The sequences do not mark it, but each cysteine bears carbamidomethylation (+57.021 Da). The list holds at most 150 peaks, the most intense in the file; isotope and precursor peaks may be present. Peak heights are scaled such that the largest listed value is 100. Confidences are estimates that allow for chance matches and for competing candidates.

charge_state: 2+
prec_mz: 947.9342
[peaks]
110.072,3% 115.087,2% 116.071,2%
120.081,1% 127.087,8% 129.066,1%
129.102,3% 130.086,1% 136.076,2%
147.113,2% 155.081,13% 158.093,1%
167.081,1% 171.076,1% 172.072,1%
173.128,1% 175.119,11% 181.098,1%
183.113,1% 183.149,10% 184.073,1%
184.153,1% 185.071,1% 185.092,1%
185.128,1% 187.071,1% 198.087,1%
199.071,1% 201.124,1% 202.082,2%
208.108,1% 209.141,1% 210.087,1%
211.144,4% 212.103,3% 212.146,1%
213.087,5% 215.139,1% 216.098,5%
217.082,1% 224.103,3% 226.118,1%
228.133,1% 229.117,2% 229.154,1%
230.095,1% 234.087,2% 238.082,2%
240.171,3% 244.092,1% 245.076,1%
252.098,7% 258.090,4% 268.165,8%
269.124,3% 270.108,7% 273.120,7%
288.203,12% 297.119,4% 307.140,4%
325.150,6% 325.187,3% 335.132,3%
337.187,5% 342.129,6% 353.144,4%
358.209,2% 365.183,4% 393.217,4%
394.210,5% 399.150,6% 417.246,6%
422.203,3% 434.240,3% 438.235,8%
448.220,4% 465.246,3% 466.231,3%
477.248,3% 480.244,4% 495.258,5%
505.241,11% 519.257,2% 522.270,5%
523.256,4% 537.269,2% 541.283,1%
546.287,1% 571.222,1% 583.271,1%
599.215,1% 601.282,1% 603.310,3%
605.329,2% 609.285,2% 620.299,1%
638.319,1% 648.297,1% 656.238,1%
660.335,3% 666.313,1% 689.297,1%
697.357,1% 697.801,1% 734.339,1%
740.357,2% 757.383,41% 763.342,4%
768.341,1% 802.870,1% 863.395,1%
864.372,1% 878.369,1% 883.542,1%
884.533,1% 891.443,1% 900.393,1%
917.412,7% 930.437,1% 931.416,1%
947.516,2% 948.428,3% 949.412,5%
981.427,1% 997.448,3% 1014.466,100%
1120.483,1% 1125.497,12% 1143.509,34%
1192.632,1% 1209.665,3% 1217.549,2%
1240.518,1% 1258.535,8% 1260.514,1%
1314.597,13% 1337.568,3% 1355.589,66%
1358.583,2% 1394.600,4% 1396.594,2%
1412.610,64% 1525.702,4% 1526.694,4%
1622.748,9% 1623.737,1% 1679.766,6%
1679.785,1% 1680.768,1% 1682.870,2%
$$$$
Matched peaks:
* 175.119 = y1 +R
* 288.203 = y2 +L
* 417.246 = y3 +E
* 546.287 = y4 +E
* 603.310 = y5 +G
* 660.335 = y6 +G
* 757.383 = y7 +P
* 917.412 = y8 +C
* 1014.466 = y9 +P
* 1143.509 = y10 +E
* 1258.535 = y11 +D
* 1355.589 = y12 +P
* 1412.610 = y13 +G
* 1525.702 = y14 +L
* 1622.748 = y15 +P
* 1679.766 = y16 +G
* 216.098 = b2 +TN
* 273.120 = b3 +G
* 158.093 = y1-NH3
* 740.357 = y7-NH3
* 900.393 = y8-NH3
* 997.448 = y9-NH3
* 1125.497 = y10-H2O
* 1240.518 = y11-H2O
* 1337.568 = y12-H2O
* 1394.600 = y13-H2O
* 697.801 = y13-H2O 2+
* 802.870 = y15-H2O 2+
* 198.087 = b2-H2O
* 199.071 = b2-NH3
* 353.144 = b4-NH3
* 465.246 = b5-H2O
* 466.231 = b5-NH3
* 522.270 = b6-H2O
* 523.256 = b6-NH3
* 620.299 = b7-NH3
* 734.339 = b8-H2O
* 863.395 = b9-H2O
* 864.372 = b9-NH3
* 127.087 = internal GP-CO
* 155.081 = internal GP
* 172.072 = internal NG
* 183.149 = internal PL-CO
* 185.092 = internal PD-CO
* 187.071 = internal GE
* 211.144 = internal PL
* 212.103 = internal PGG
* 213.087 = internal PD
* 217.082 = internal DE-CO
* 230.095 = internal PC-CO
* 244.092 = internal GGE
* 245.076 = internal DE
* 258.090 = internal PC
* 268.165 = internal GPL
* 269.124 = internal NGP
* 270.108 = internal GPD
* 325.187 = internal GPLG
* 342.129 = internal PDE
* 399.150 = internal GPDE
* 480.244 = internal PLGPD
* 583.271 = internal PGGEEL
* 599.215 = internal PDEPC
* 609.285 = internal PLGPDE
* 184.153 = internal PL-CO isotope
* 212.146 = internal PL isotope
* 1526.694 = y14 isotope
* 1623.737 = y15 isotope
* 1680.768 = y16 isotope
Putative peptide: TNGPLGPDEPCPGGEELR (prob. 0.99)
Error: +0.6 ppm | Matched intensity: 75% | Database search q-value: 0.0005 | Observed mass: 1893.854 Da

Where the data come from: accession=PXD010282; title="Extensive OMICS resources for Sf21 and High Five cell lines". Species in the dataset: Spodoptera frugiperda and Trichoplusia ni. The digestion used trypsin. Fragment peaks have been charge-reduced to 1+ wherever their charge could be determined.